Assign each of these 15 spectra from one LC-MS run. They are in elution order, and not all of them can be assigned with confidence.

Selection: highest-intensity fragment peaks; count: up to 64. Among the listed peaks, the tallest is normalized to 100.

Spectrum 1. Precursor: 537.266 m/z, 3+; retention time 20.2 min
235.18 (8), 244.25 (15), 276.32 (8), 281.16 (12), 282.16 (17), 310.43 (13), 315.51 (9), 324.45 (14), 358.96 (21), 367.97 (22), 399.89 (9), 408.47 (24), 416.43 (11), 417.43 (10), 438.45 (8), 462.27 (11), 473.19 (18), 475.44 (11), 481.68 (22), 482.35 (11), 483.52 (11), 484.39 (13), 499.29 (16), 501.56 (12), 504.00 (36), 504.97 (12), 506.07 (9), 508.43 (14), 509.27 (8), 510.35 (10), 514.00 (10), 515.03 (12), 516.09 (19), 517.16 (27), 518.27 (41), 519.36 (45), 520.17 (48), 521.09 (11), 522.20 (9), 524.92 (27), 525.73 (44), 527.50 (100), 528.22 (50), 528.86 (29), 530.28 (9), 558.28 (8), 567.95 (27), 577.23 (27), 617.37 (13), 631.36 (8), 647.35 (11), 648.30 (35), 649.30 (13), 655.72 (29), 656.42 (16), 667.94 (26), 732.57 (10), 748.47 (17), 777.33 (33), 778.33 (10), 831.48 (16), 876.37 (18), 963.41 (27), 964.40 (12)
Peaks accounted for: 462.27 y4, 577.23 y5, 648.30 y6, 777.33 y7, 876.37 y8, 438.45 y8++, 963.41 y9, 482.35 y9++, 655.72 y12++, 748.47 y14++, 647.35 b6, 367.97 b7++, 667.94 b13++, 732.57 b14++, 282.16 b3-H2O, 508.43 b10-H2O++, 517.16 b10++ or b5-NH3, 649.30 y6 isotope, 778.33 y7 isotope, 964.40 y9 isotope
Best match: NGKPHISVEAN(deam)GEEK, very high, 98%
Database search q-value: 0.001; Source protein: Endoplasmic reticulum chaperone BIP (CGI_10015492, K1QIR8); Taxon: Magallana gigas; Order not shown by the fragments: G2-K3, P4-I6, G12-E13

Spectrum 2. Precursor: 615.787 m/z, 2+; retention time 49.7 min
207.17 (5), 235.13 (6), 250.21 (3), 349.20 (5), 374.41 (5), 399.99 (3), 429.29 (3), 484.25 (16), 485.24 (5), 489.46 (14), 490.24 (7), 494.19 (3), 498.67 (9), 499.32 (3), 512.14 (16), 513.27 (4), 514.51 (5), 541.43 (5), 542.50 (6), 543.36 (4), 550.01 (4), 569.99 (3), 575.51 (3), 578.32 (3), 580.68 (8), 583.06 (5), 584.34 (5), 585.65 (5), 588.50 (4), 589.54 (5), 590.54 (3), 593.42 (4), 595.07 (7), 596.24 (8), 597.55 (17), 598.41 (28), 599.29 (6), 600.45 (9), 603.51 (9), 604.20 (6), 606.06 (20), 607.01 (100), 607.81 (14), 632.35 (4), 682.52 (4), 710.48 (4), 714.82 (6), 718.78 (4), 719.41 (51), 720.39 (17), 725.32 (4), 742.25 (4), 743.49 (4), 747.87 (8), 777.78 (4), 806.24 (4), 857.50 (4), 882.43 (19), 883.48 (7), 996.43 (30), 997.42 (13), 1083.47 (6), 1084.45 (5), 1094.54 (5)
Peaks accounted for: 489.46 y4, 719.41 y6, 882.43 y7, 996.43 y8, 498.67 y8++, 1083.47 y9, 235.13 b2, 349.20 b3, 512.14 b4, 742.25 b6, 1084.45 b9, 494.19 b4-H2O, 596.24 b5-NH3, 725.32 b6-NH3, 207.17 a2, 484.25 a4, 607.01 precursor-H2O++, 513.27 b4 isotope, 720.39 y6 isotope, 883.48 y7 isotope, 997.42 y8 isotope
Best match: FSNYTEN(deam)NLK, high, 95%
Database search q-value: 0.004; Order not shown by the fragments: T5-E6, N7-L9

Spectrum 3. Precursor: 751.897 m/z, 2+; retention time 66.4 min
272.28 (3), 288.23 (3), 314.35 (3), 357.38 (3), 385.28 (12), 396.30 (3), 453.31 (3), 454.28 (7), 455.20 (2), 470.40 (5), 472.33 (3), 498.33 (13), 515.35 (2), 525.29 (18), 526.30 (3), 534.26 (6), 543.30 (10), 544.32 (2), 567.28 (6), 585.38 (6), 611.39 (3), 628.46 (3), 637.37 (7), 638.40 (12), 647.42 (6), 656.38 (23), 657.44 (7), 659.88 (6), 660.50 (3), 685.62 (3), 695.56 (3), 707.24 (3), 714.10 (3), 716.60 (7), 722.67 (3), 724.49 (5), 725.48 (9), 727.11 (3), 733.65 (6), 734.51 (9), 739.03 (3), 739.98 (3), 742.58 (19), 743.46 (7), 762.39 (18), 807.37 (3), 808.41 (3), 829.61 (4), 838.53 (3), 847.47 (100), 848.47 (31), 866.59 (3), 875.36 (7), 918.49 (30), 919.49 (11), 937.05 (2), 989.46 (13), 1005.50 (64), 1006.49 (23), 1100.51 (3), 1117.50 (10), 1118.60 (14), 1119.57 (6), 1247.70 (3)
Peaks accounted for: 637.37 y5, 847.47 y7, 918.49 y8, 1005.50 y9, 1118.60 y10, 1247.70 y11, 659.88 y12++, 695.56 y13++, 385.28 b4, 498.33 b5, 585.38 b6, 656.38 b7, 866.59 b9, 1100.51 y10-H2O, 567.28 b6-H2O, 638.40 b7-H2O, 470.40 a5, 725.48 a8, 838.53 a9, 657.44 b7 isotope, 848.47 y7 isotope, 919.49 y8 isotope, 1006.49 y9 isotope, 1119.57 y10 isotope
Best match: IAAEISAPLC(pam)QTSK, low, 50%

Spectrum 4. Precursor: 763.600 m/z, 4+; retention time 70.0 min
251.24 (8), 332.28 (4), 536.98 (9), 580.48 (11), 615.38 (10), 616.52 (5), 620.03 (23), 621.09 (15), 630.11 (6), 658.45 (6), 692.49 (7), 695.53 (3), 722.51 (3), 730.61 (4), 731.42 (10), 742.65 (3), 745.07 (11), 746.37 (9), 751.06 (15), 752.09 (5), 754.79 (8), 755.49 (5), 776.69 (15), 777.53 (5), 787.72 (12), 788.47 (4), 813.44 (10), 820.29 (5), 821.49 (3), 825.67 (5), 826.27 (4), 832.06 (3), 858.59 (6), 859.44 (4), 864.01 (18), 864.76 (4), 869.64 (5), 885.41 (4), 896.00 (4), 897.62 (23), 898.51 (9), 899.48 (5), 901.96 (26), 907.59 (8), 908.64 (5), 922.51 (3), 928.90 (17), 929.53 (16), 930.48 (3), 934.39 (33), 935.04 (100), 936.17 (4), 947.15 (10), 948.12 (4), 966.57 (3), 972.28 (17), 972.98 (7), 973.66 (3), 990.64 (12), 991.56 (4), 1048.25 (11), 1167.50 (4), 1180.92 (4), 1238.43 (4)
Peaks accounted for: 615.38 y5, 1167.50 y10, 620.03 y11++, 776.69 y14++, 897.62 y17++, 947.15 y18++, 990.64 y19++, 1048.25 y20++, 745.07 y21+++, 787.72 y23+++, 864.01 y25+++, 972.28 y28+++, 251.24 b2, 692.49 b6, 820.29 b8, 536.98 b10++, 580.48 b11++, 658.45 b13++, 751.06 b15++, 907.59 b18++, 813.44 b24+++, 332.28 b3-H2O, 731.42 b7-H2O, 929.53 a9, 616.52 y5 isotope
Best match: HIVINN(deam)GAHDSVGGQPTDAGNHEDFSFSK, moderate, 80%; else HIVIN(deam)NGAHDSVGGQPTDAGNHEDFSFSK, very low, 10%

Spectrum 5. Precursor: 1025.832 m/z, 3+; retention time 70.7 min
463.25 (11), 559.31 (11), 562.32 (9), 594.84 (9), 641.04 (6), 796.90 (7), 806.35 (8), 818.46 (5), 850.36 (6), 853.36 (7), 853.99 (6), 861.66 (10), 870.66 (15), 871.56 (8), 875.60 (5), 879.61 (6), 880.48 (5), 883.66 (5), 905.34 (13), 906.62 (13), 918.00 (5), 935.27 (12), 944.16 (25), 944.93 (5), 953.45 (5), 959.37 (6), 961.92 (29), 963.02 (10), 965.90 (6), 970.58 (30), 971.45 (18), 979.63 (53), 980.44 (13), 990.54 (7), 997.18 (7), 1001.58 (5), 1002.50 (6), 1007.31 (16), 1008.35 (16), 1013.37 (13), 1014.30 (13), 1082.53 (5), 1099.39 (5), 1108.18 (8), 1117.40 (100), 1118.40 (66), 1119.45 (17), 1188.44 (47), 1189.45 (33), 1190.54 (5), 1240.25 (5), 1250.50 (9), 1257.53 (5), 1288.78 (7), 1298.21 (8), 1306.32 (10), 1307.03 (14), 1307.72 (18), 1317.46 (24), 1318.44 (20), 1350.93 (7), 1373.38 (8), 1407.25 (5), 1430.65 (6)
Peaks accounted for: 463.25 y4, 562.32 y5, 818.46 y7, 905.34 y8, 1117.40 y10, 559.31 y10++, 1188.44 y11, 594.84 y11++, 1317.46 y12, 1430.65 y13, 853.36 y16++, 918.00 y17++, 961.92 y18++, 1373.38 y26++, 1082.53 b10, 944.16 b18++, 979.63 b19++, 1307.03 b25++, 1407.25 b27++, 1099.39 y10-H2O, 970.58 b19-H2O++, 1118.40 y10 isotope, 1189.45 y11 isotope, 1318.44 y12 isotope
Best match: SLKPVSNENIASESTSLEAPDSQQVSNDK with an M+1 precursor, high, 95%
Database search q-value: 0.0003; Order not shown by the fragments: S1-K3, P4-I10, S14-S16, P20-D21, S26-N27, D28-K29

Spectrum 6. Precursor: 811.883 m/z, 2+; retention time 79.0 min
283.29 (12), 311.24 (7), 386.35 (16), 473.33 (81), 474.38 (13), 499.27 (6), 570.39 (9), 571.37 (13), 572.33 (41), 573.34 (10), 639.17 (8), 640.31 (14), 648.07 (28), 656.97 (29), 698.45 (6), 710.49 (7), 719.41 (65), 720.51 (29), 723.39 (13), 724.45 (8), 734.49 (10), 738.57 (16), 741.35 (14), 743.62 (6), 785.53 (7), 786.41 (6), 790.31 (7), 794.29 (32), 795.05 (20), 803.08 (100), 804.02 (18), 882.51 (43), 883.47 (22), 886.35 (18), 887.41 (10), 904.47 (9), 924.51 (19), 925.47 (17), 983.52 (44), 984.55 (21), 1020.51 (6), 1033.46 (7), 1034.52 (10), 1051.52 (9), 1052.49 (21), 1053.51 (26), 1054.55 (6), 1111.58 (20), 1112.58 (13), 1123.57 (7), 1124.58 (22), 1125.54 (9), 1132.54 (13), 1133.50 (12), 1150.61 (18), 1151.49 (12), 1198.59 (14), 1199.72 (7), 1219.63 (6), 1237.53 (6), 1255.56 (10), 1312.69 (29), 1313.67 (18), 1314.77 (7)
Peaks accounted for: -
Best match: no reliable match

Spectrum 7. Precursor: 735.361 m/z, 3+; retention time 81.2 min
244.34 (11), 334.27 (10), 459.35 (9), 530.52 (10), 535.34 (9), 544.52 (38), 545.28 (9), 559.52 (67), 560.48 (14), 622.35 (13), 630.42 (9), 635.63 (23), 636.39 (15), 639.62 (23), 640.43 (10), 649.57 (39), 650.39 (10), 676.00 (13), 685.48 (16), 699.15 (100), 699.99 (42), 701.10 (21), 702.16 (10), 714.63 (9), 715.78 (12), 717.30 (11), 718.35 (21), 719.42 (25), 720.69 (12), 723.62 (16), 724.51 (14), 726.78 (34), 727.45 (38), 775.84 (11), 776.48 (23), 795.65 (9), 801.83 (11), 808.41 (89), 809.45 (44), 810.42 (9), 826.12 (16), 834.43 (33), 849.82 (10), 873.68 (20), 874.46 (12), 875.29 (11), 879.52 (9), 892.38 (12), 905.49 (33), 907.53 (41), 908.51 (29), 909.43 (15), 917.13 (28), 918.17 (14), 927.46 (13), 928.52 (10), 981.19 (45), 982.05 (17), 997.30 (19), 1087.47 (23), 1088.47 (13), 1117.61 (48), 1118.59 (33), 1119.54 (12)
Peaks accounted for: 244.34 y2, 459.35 y4, 622.35 y5, 808.41 y7, 907.53 y8, 1117.61 y10, 559.52 y10++, 639.62 y11++, 775.84 y13++, 927.46 b8, 1087.47 b9, 544.52 b9++, 649.57 b11++, 699.15 b12++, 727.45 b13++, 873.68 b15++, 917.13 b16++, 981.19 b17++, 809.45 y7 isotope, 908.51 y8 isotope, 1088.47 b9 isotope, 1118.59 y10 isotope
Best match: AEKD(me)PVC(cam)LC(cam)PIVGEYSQPK, low, 45%; else AE(me)KDPVC(cam)LC(cam)PIVGEYSQPK, very low, 35%; else AEK(me)DPVC(cam)LC(cam)PIVGEYSQPK, very low, 10%
Source protein: Neurogenic locus notch-like protein 1 (CGI_10020352, K1QMW2); Taxon: Magallana gigas

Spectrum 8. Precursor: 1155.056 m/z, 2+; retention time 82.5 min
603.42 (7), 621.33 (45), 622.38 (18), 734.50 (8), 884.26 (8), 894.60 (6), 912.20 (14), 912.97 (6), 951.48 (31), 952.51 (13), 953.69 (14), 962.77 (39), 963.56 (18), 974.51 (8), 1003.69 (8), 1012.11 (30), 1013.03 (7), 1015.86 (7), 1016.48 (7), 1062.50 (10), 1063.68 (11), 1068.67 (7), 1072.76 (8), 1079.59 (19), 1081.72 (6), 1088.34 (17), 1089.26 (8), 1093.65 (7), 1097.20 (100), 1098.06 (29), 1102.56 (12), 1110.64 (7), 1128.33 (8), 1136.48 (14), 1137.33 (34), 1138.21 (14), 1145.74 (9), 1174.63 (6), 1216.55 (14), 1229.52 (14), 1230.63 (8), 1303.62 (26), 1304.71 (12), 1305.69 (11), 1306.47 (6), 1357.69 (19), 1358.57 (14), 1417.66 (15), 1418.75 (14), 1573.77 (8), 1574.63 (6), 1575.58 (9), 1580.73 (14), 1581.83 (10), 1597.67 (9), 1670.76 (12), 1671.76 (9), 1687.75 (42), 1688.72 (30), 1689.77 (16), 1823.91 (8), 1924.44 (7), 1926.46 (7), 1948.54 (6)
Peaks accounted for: 621.33 y5, 734.50 y6, 894.60 y7, 951.48 y8, 1079.59 y9, 1216.55 y10, 1303.62 y11, 1417.66 y12, 1580.73 y13, 912.20 y16++, 962.77 y17++, 1012.11 y18++, 1068.67 y19++, 1097.20 y20++, 1229.52 b12, 1357.69 b13, 1574.63 b15, 1687.75 b16, 974.51 b18++, 1081.72 b20++, 603.42 y5-H2O, 1062.50 y9-NH3, 1670.76 b16-NH3, 1145.74 precursor-H2O++, 622.38 y5 isotope, 952.51 y8 isotope, 1230.63 b12 isotope, 1304.71 y11 isotope, 1358.57 b13 isotope, 1418.75 y12 isotope, 1581.83 y13 isotope, 1671.76 b16-NH3 isotope, 1688.72 b16 isotope
Best match: DGLVTGGQYNSHQGC(cam)LPYTIK with an M+1 precursor, high, 90%
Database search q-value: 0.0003; Order not shown by the fragments: G6-Q8, P17-Y18, T19-I20

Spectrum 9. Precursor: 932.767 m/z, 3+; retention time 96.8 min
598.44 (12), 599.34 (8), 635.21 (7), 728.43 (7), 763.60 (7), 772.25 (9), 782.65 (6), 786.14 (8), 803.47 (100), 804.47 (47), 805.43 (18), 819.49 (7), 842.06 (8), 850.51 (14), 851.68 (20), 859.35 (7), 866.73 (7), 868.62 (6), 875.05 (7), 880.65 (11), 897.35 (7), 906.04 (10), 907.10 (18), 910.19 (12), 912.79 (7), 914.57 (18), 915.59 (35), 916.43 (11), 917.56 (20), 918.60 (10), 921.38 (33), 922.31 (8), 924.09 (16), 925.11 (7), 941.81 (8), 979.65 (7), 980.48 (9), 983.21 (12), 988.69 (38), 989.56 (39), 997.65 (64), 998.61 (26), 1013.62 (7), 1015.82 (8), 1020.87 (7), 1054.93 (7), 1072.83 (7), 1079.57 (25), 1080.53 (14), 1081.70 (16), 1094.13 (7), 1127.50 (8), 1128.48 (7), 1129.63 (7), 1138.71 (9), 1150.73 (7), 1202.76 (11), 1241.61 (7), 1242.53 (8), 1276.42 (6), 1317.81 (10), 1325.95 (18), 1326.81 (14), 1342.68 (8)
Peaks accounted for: 635.21 y5, 803.47 y7, 1079.57 y9, 1013.62 b9, 1241.61 b11, 1342.68 b12, 772.25 b14++, 859.35 b15++, 997.65 b17++, 1081.70 b19++, 1138.71 b20++, 1202.76 b21++, 1325.95 b23++, 850.51 b15-H2O++, 924.09 b16-H2O++, 988.69 b17-H2O++, 914.57 a8 or y8-H2O, 804.47 y7 isotope, 1080.53 y9 isotope
Best match: AYHEQLTVADITNSC(pam)FEPANQM(ox)VK, moderate, 75%

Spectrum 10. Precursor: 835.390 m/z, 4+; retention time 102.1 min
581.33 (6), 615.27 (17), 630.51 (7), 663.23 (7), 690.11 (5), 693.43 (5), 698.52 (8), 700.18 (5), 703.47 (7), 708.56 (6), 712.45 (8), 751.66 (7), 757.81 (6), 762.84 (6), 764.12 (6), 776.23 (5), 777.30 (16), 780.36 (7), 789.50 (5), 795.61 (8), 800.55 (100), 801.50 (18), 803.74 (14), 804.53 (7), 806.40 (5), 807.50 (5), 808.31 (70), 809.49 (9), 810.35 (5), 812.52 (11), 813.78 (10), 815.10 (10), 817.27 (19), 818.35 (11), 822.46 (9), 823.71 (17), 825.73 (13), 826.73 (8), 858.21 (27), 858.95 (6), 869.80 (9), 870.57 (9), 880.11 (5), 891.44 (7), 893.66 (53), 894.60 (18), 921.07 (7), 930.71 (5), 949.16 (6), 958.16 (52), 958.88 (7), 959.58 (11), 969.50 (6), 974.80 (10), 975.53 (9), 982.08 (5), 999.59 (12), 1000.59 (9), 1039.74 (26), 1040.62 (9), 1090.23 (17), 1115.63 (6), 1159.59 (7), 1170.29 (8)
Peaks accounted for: 800.55 y15++, 858.21 y16++, 893.66 y17++, 958.16 y18++, 1039.74 y19++, 1090.23 y20++, 999.59 b8, 1159.59 b9, 712.45 b11++, 869.80 b14++, 1000.59 b8 isotope
Best match: LDREWEGLC(cam)TYEADPSNTDIANDAANIRK with an M+1 precursor, high, 85%
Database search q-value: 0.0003; Order not shown by the fragments: L1-L8, P15-K29

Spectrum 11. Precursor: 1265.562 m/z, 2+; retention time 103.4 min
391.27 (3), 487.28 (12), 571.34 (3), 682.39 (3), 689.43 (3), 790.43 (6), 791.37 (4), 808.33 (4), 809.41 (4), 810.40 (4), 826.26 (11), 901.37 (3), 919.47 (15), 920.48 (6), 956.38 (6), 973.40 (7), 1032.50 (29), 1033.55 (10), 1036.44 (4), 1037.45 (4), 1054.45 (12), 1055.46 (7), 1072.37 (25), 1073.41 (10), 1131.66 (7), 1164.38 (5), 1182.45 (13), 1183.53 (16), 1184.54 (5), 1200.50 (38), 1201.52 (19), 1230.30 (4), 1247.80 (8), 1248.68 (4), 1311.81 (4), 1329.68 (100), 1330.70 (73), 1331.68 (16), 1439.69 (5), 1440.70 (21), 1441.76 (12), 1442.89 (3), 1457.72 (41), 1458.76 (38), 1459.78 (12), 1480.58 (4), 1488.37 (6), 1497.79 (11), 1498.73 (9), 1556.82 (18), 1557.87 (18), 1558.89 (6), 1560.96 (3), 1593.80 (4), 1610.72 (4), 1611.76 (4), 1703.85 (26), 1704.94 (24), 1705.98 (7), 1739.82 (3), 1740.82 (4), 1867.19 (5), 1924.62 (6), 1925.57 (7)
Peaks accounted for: 487.28 y4, 689.43 y6, 790.43 y7, 919.47 y8, 1032.50 y9, 1131.66 y10, 1329.68 y12, 1457.72 y13, 1556.82 y14, 1703.85 y15, 391.27 b3, 826.26 b7, 973.40 b8, 1072.37 b9, 1200.50 b10, 1497.79 b13, 1610.72 b14, 1739.82 b15, 901.37 y8-H2O, 1311.81 y12-H2O, 1439.69 y13-H2O, 1440.70 y13-NH3, 808.33 b7-H2O, 956.38 b8-NH3, 1054.45 b9-H2O, 1182.45 b10-H2O, 1183.53 b10-NH3, 1480.58 b13-NH3, 1593.80 b14-NH3, 920.48 y8 isotope, 1033.55 y9 isotope, 1073.41 b9 isotope, 1184.54 b10-NH3 isotope, 1201.52 b10 isotope, 1330.70 y12 isotope, 1441.76 y13-NH3 isotope, 1458.76 y13 isotope, 1498.73 b13 isotope, 1557.87 y14 isotope, 1611.76 b14 isotope, 1704.94 y15 isotope
Best match: C(cam)DDSQGYFVQPTVIETSDPQDK with an M+1 precursor, very high, 99%
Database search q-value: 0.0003; Order not shown by the fragments: C1-D3, S4-Y7, P11-T12, S17-D18, P19-K22

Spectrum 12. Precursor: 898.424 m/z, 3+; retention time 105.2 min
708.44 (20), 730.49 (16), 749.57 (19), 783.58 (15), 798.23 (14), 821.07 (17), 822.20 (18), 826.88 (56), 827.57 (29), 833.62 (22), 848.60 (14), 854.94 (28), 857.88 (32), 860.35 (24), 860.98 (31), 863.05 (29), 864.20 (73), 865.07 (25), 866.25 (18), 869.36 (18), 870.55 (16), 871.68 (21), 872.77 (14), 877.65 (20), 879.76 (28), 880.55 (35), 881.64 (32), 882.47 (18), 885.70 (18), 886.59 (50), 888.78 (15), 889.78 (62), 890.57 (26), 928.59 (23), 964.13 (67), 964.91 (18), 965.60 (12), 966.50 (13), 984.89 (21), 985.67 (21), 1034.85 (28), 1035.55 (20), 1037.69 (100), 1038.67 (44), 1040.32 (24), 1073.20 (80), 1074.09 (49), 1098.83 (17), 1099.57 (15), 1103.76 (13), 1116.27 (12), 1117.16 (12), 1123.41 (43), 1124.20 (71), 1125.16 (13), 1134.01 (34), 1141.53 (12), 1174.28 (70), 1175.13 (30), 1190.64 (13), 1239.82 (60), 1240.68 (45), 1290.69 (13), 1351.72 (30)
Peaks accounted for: 730.49 y6, 833.62 y14++, 964.13 y16++, 1037.69 y17++, 1073.20 y18++, 1123.41 y19++, 1174.28 y20++, 1239.82 y21++, 826.88 y21+++, 863.05 b15++, 798.23 y13++ or b14++
Best match: ITMTTAFFNAMTHQETHQELANR with an M+1 precursor, high, 95%
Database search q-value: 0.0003; Order not shown by the fragments: I1-T2, F8-N9, A10-E15, T16-H17, Q18-R23

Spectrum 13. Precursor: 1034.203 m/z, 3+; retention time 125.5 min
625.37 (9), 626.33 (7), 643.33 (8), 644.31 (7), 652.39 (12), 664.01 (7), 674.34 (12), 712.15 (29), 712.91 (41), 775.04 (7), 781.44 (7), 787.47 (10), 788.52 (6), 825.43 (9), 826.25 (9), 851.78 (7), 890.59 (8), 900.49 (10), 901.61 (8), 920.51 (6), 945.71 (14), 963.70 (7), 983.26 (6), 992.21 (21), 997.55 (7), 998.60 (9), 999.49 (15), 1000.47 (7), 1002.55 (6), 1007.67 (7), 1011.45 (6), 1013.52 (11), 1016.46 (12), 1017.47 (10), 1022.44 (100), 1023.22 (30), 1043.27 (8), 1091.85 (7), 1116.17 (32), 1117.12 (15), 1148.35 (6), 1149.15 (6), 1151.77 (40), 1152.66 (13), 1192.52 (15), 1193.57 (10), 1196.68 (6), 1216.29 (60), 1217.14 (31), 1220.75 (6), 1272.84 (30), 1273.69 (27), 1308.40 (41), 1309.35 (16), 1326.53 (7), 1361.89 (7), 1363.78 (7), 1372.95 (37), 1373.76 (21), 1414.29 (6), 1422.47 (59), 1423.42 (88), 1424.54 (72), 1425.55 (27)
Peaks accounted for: 674.34 y6, 787.47 y7, 900.49 y8, 1192.52 y10, 775.04 y13++, 825.43 y14++, 963.70 y16++, 992.21 y17++, 1116.17 y19++, 1151.77 y20++, 1216.29 y21++, 1272.84 y22++, 1308.40 y23++, 1372.95 y24++, 1422.47 y25++, 1016.46 b9, 1011.45 y9-H2O, 999.49 b9-NH3, 788.52 y7 isotope, 1000.47 b9-NH3 isotope, 1017.47 b9 isotope, 1193.57 y10 isotope
Best match: QKVEALEAFTGFETNNKYEILNSLGQR with an M+1 precursor, very high, 98%
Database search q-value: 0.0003; Order not shown by the fragments: Q1-K2, F12-E13, N15-K17, Y18-E19, N22-R27

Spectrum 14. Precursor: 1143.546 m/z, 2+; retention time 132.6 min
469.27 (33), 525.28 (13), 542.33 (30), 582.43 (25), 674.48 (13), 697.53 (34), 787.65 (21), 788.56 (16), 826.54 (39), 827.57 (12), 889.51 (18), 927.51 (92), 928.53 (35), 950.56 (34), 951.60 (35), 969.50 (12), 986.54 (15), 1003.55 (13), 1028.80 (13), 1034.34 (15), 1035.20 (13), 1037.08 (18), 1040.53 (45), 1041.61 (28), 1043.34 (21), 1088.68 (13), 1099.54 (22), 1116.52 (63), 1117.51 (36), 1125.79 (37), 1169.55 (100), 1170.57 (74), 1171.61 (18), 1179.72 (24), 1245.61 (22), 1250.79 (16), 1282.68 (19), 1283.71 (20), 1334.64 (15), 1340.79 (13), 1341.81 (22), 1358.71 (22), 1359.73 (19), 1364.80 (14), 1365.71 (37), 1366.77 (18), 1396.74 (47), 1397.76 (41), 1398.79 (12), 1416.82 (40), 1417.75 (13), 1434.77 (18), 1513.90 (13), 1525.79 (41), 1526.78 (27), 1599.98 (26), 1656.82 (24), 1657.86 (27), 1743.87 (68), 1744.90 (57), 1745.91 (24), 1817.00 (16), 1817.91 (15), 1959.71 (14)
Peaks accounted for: 469.27 y3, 582.43 y4, 697.53 y5, 826.54 y6, 927.51 y7, 1040.53 y8, 1169.55 y9, 1282.68 y10, 1396.74 y11, 1525.79 y12, 1656.82 y13, 1743.87 y14, 1043.34 y17++, 542.33 b5, 889.51 b8, 1003.55 b9, 1116.52 b10, 1245.61 b11, 1358.71 b12, 1817.00 b16, 525.28 b5-NH3, 986.54 b9-NH3, 1340.79 b12-H2O, 1099.54 b10-NH3 or y18++, 827.57 y6 isotope, 928.53 y7 isotope, 1041.61 y8 isotope, 1117.51 b10 isotope, 1170.57 y9 isotope, 1359.73 b12 isotope, 1397.76 y11 isotope, 1526.78 y12 isotope, 1657.86 y13 isotope, 1744.90 y14 isotope, 1817.91 b16 isotope
Best match: SLQNVSMENIELTEDIMYR with an M+1 precursor, very high, 99%
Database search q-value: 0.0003; Source protein: 28S ribosomal protein S27, mitochondrial (A0A8W8ICR8); Taxon: Magallana gigas; Order not shown by the fragments: S1-L2, Q3-V5, M17-R19

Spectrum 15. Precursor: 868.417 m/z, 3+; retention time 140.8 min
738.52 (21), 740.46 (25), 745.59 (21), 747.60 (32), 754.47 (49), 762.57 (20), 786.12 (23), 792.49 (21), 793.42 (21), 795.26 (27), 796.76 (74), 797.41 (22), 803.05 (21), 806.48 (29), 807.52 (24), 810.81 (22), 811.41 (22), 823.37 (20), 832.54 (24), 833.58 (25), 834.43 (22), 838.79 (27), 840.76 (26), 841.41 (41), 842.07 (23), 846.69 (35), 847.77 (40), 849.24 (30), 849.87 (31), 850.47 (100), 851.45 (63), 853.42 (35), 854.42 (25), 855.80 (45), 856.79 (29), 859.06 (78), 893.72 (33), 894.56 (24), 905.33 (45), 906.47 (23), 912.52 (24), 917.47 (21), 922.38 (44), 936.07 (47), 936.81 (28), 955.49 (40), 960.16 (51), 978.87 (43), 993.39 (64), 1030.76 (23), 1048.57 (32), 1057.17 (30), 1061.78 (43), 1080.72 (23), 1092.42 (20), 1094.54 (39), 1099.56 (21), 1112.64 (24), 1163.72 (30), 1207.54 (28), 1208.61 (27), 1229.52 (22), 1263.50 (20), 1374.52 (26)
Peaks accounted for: 922.38 y8, 993.39 y9, 1092.42 y10, 849.87 y15++, 1057.17 y20++, 905.33 b9, 1263.50 b12, 841.41 b16++, 1048.57 b20++, 906.47 b9 isotope
Best match: YVVEGN(deam)GNAPNFFTVADNGQTFLK, moderate, 70%; else YVVEGNGN(deam)APNFFTVADNGQTFLK, very low, 15%

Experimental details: Species of origin: Magallana gigas. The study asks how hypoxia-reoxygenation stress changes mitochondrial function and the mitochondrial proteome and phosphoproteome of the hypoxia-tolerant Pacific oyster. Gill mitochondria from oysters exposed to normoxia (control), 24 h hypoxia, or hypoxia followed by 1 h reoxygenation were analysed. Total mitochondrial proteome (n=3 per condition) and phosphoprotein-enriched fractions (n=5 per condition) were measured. Conditions of this sample: material: gill mitochondria; extract: phosphoprotein-enriched mitochondrial proteins. Protease used: trypsin. Fragmented using CID. MS2 resolution: low (0.5 m/z tolerance).